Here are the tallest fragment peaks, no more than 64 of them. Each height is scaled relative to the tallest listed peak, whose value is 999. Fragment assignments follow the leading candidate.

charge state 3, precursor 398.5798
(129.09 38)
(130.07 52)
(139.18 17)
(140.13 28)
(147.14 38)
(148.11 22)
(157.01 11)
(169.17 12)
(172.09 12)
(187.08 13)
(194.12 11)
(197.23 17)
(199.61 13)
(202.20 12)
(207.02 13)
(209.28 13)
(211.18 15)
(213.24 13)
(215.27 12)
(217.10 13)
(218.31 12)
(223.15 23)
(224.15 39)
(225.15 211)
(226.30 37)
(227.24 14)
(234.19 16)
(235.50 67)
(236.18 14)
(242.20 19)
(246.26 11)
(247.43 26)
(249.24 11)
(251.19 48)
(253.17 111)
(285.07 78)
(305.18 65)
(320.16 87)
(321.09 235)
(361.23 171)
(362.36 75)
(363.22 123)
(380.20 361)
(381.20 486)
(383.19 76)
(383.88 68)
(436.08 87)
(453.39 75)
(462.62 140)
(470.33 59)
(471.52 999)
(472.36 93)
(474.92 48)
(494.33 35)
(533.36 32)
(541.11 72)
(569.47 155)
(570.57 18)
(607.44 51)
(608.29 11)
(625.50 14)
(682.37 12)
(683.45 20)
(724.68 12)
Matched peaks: 147.14 (y1); 470.33 (y4); 569.47 (y5); 436.08 (y8++); 471.52 (y9++); 140.13 (b1); 253.17 (b2); 363.22 (b7++); 474.92 (b9++); 494.33 (b5-H2O); 607.44 (b6-H2O); 225.15 (a2); 462.62 (y9-H2O++ or y9-NH3++); 570.57 (y5 iso1); 608.29 (b6-H2O iso1)
Peptide: [Delta:H(2)C(2)]-LLASTLVHSVK
Conf.: 70%
Runners-up: anything else [30%]
Observed mass: 1192.718 Da

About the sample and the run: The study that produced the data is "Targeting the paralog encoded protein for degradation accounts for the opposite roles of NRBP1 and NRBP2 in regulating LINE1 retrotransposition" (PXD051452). organism=Homo sapiens. The protein sample was treated with trypsin for digestion. MS2 resolution: low (0.5 m/z tolerance).